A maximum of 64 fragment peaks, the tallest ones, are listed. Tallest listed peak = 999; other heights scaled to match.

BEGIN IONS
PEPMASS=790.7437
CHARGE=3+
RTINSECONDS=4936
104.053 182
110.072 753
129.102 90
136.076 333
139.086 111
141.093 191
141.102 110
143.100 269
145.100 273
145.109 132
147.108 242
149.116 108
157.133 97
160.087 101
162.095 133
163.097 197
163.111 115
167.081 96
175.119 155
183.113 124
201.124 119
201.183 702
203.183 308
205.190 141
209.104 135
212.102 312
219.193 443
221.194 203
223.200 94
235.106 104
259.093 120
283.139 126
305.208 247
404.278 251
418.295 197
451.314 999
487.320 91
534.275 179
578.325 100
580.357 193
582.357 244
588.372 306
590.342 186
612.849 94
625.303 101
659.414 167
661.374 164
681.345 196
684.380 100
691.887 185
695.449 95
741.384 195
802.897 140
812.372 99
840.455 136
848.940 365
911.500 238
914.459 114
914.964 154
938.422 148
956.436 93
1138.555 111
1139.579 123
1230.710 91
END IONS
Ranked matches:
#1 (+304.21)-NDFMGSLSFGVSELMK(+304.21) (prob. 0.90)
Modified residues: an iTRAQ 8-plex tag on the N-terminus and an iTRAQ 8-plex tag on K16 | Formula: C91[13C]14H168N24[15N]2O31S2 | Theoretical neutral mass: 2369.2221 Da | Matched intensity: 22% | Bonds covered: 8 of 15 | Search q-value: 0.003 | Residues whose order the peaks leave open: N1-D2, G5-S6, L7-V11, S12-E13
Labelled peaks:
Imm-M 104.053
whole tag 305.208
y1 451.314
b2 534.275
y2 582.357
b3 681.345
y3 695.449
b4 812.372
y5 911.500
b6-H2O 938.422
b6 956.436
b8-H2O 1138.555

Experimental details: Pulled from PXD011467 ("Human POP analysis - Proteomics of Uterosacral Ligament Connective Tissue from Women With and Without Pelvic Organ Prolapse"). organism=Homo sapiens. Conditions of this sample: material: uterosacral ligament connective tissue. The digestion used trypsin. Recorded on Q Exactive.